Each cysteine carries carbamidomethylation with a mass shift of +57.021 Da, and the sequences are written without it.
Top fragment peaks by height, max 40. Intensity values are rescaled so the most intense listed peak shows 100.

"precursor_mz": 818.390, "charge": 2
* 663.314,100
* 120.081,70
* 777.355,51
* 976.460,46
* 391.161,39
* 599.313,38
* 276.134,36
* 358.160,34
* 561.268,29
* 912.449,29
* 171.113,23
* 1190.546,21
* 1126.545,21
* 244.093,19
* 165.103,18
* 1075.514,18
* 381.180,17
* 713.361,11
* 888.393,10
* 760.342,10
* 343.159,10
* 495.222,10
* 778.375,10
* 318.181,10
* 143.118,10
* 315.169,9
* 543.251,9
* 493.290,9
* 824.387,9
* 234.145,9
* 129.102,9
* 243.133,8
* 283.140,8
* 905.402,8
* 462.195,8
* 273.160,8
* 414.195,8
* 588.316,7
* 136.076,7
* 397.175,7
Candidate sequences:
1. VAFQDVAQNPANM[+15.9949]SK 99%
Mods: oxidation on M13
Chemical formula: C69H110N20O24S
Monoisotopic mass: 1634.7723 Da
Matched intensity: 84%
Bonds covered: 11 of 14
Order taken from the database: V1-A2, P10-A11, S14-K15
Labelled peaks:
* 234.145 = y2 +SK
* 381.180 = y3 +M[+15.9949]
* 495.222 = y4 +N
* 663.314 = y6 +PA
* 777.355 = y7 +N
* 905.402 = y8 +Q
* 976.460 = y9 +A
* 1075.514 = y10 +V
* 1190.546 = y11 +D
* 171.113 = b2 +VA
* 318.181 = b3 +F
* 561.268 = b5 +QD
* 129.102 = y1-H2O
* 599.313 = y6-CH4SO
* 760.342 = y7-NH3
* 888.393 = y8-NH3
* 912.449 = y9-CH4SO
* 1126.545 = y11-CH4SO
* 543.251 = b5-H2O
* 713.361 = b7-H2O
* 143.118 = a2
* 244.093 = int. QD
* 276.134 = int. FQ
* 283.140 = int. NPA
* 343.159 = int. QDV
* 391.161 = int. FQD
* 414.195 = int. QDVA
* 462.195 = int. AFQD
* 120.081 = immonium F

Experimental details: Sample origin: Homo sapiens. Conditions of this sample: material: cultured cells; fraction: HILIC fraction 11. Fragmentation by HCD.